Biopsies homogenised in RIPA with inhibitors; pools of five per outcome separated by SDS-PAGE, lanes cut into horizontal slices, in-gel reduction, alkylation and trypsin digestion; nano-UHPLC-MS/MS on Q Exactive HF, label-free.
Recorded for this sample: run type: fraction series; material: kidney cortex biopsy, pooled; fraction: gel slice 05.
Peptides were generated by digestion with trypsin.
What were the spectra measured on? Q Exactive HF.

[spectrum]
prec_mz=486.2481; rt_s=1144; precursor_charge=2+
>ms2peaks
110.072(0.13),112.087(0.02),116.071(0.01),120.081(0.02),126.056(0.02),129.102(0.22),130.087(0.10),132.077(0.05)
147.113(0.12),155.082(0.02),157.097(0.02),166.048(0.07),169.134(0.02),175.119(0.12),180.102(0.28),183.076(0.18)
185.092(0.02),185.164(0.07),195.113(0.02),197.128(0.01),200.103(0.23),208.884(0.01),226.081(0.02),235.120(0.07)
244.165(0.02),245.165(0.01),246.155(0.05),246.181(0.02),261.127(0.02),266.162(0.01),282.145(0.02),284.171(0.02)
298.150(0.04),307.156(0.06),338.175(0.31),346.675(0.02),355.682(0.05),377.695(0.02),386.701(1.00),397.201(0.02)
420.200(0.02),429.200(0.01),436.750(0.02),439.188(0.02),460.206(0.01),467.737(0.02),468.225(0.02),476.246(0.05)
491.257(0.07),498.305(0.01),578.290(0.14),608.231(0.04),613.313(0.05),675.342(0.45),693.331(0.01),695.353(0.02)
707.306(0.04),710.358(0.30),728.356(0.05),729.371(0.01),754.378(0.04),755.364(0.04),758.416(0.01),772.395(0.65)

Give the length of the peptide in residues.
10 residues.

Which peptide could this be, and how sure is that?
AQPPSSAASR, near certain, 99%

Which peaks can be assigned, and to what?
y1 (175.119) | y5 (491.257) | y6 (578.290) | y7 (675.342) | y7^2 (338.175) | y8 (772.395) | y8^2 (386.701) | b2 (200.103) | y8-18 (754.378) | y8-17 (755.364) | y8-18^2 (377.695) | b2-17 (183.076) | int PS-28 (157.097) | int PS (185.092) | int PP (195.113) | int PPS (282.145) | imm. R-17 (112.087)

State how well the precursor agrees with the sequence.
m/z (calc) = 486.2489; error = -1.6 ppm.

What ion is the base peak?
m/z 386.701 is identified as y8^2, representing the last 8 residues (PPSSAASR), charge 2+.

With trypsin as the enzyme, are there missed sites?
No.